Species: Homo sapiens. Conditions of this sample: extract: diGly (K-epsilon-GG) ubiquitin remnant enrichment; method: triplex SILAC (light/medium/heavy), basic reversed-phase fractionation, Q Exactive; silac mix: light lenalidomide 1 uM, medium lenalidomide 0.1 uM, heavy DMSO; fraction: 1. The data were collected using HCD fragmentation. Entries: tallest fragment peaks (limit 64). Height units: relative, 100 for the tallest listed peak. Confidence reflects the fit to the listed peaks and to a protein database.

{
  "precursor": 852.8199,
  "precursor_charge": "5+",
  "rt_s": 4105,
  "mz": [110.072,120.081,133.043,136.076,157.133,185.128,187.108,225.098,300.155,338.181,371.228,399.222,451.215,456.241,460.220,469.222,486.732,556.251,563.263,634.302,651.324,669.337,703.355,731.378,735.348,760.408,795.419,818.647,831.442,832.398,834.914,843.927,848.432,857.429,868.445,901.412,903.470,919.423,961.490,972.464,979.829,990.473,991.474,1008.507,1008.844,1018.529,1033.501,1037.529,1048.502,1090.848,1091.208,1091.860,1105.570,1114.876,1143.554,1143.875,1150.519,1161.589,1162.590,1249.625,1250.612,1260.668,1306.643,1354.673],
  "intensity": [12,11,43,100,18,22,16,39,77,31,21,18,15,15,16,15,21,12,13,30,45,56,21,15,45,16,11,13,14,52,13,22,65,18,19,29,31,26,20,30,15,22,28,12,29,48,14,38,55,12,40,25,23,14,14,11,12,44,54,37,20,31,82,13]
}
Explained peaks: 110.072: immonium H; 120.081: immonium F; 133.043: immonium C(cam); 136.076: immonium Y; 225.098: b(2); 338.181: b(3); 451.215: b(4)-H2O; 460.220: b(8)^2+; 469.222: b(4); 486.732: b(9)-H2O^2+; 556.251: b(5); 651.324: b(6)-H2O; 669.337: b(6); 760.408: y(6); 832.398: b(7); 901.412: b(8)-H2O; 903.470: y(24)^3+; 919.423: b(8); 972.464: b(9)-H2O; 990.473: b(9); 1008.507: y(27)^3+; 1008.844: y(27)^3+ isotope; 1037.529: y(28)^3+; 1143.554: y(31)^3+; 1150.519: b(10); 1161.589: y(10); 1162.590: y(10) isotope
Peptide matches:
#1 SHLMSLYSAC[Carbamidomethyl]SSEVPHGPVDQ[Deamidated]KFQSIVIGC[Carbamidomethyl]ALEDQKKI 35%
#2 SHLMSLYSAC[Carbamidomethyl]SSEVPHGPVDQKFQ[Deamidated]SIVIGC[Carbamidomethyl]ALEDQKKI 30%
#3 SHLMSLYSAC[Carbamidomethyl]SSEVPHGPVDQKFQSIVIGC[Carbamidomethyl]ALEDQKKI via the M+1 peak 20%
#4 anything else 15%
Protein's organism: Homo sapiens; Precursor neutral mass: 4259.063 Da